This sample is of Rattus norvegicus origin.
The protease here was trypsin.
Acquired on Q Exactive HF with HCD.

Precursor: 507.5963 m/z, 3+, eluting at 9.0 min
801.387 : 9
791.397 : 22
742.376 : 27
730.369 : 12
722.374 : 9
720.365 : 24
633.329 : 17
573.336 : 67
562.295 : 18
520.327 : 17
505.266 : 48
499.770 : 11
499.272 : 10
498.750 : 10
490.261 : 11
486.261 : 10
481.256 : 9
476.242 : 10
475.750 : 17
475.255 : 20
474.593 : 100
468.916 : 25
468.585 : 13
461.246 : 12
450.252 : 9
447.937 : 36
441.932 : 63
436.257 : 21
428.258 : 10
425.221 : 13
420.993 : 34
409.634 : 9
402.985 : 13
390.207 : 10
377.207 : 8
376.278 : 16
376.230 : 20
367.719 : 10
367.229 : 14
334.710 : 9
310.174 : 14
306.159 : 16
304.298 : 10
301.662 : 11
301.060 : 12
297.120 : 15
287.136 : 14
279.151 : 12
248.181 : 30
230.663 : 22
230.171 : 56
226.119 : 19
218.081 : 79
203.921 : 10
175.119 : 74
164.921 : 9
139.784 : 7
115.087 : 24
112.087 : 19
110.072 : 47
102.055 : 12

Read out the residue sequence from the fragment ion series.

Precursor record: m/z 507.5963 | charge 3+ | neutral mass 1519.767 Da.

y ladder (C-terminus first), start = water + proton (19.018):
y1 175.119: +156.101 = R
y3 390.207: +215.088 = a gap that may be N + T, or Q + S (this step gives no order)
y4 461.246: +71.039 = A
y5 562.295: +101.049 = T
y6 633.329: +71.034 = A
y7 720.365: +87.036 = S
y8 791.397: +71.032 = A
Taking the last y ion from MH+ leaves 729.38 = residues not identified by this step

Here is the b series, read from the N-terminus and starting from a proton (1.007):
b1 377.207: +376.200 = M(+15.99) with the terminal +229.16
b2 505.266: +128.059 = Q
b4 730.369: +225.103 = a gap that may be P + Q (this step gives no order)

Partial sequence: (tmt)-M(ox)Q<225.103>ASATA<215.088>R.

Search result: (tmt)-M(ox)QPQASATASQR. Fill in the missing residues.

225.103 = PQ (calculated 225.111)
215.088 = SQ (calculated 215.091)
Whole peptide: calculated 1519.762 Da, measured 1519.767.

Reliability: confident
Peaks accounted for:
112.09: immonium R-NH3
175.12: y1
230.17: whole tag
377.21: b1
390.21: y3
461.25: y4
486.26: precursor-CH4SO(3+)
505.27: b2
562.30: y5
633.33: y6
720.37: y7
730.37: b4
791.40: y8